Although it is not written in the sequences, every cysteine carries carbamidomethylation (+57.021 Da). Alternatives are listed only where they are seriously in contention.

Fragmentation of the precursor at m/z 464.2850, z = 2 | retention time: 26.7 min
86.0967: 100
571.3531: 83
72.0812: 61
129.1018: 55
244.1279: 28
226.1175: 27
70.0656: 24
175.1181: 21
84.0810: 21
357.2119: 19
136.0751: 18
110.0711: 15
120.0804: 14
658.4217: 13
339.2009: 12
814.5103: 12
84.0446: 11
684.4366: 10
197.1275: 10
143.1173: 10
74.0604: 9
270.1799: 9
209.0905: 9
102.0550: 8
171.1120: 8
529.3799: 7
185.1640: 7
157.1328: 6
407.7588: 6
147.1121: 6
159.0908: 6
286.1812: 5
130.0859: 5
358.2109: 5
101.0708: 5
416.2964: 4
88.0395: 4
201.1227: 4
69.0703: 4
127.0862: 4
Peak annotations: Imm-P (70.0656) | Imm-V (72.0812) | Imm-K-NH3 (84.0810) | Imm-L/I (86.0967) | a1 (88.0395) | y1 (175.1181) | int PV (197.1275) | int LS (201.1227) | b2-H2O (226.1175) | b2 (244.1279) | y5²⁺ (286.1812) | b3-H2O (339.2009) | b3 (357.2119) | y3-NH3 (358.2109) | y5 (571.3531) | y6 (684.4366)
Call: DKIPVLSR (prob. 0.90)
Mods: none
Calculated monoisotopic mass: 926.5549 Da
Share of listed intensity explained: 64%
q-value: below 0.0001
Source protein: Cathepsin propeptide inhibitor domain-containing protein (PTTT1_LOCUS478, A0A8J9SWT6)
Residues: 582-589
Neutral mass: 926.555 Da
Probably mixed in: IGVEIIKR/2 at m/z 464.30, with b2 (171.1120) | b3 (270.1799) | y3 (416.2964) | y4 (529.3799) | y5 (658.4217) | y7 (814.5103)

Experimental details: The analysed material came from Phaeodactylum tricornutum. Conditions of this sample: material: cells. Digested with trypsin. MS instrument: Q Exactive Plus.